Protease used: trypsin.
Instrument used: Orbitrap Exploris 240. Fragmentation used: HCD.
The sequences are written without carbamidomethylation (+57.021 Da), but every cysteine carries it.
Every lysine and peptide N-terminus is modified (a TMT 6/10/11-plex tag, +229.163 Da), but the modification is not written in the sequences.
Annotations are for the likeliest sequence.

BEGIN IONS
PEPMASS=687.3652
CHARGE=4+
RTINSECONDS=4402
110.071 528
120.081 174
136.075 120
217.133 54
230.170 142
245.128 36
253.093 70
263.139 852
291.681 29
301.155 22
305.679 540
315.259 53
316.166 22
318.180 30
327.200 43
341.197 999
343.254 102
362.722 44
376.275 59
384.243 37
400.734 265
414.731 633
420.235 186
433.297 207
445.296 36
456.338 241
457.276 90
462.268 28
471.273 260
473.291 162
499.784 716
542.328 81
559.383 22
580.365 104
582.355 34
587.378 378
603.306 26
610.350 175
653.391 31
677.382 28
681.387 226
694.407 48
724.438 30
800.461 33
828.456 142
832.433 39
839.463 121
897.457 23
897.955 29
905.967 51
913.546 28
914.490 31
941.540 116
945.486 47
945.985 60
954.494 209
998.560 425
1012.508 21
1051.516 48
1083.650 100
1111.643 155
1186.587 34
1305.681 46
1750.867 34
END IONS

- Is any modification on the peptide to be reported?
  No modifications to list.

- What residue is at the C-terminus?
  Lysine, symbol K.

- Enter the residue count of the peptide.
  Residues: 19.

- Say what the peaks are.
  y1 = 376.275; y2 = 433.297; y3 = 580.365; y4 = 694.407; y6 = 914.490; y9 = 1305.681; y12 2+ = 832.433; y13 2+ = 905.967; y14 2+ = 954.494; b1 = 343.254; b2 = 456.338; b3 = 587.378; b4 = 724.438; b4 2+ = 362.722; b5 = 839.463; b5 2+ = 420.235; b14 2+ = 945.486; y4-NH3 = 677.382; y6-NH3 = 897.457; y14-NH3 2+ = 945.985; a1 = 315.259; a3 = 559.383; int(PFA) = 316.166; int(PFAMR) = 603.306; imm(H) = 110.071; imm(F) = 120.081; imm(Y) = 136.075; tag ion = 230.170

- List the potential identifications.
  IIMHDPFAMRPFFGYNFGK, probability 99%

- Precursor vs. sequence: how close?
  Theoretical m/z = 687.3655, thus error = -0.5 ppm.

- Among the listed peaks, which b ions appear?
  b1, b2, b3, b4, b5 and b14.

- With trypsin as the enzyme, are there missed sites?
  Missed cleavages: none.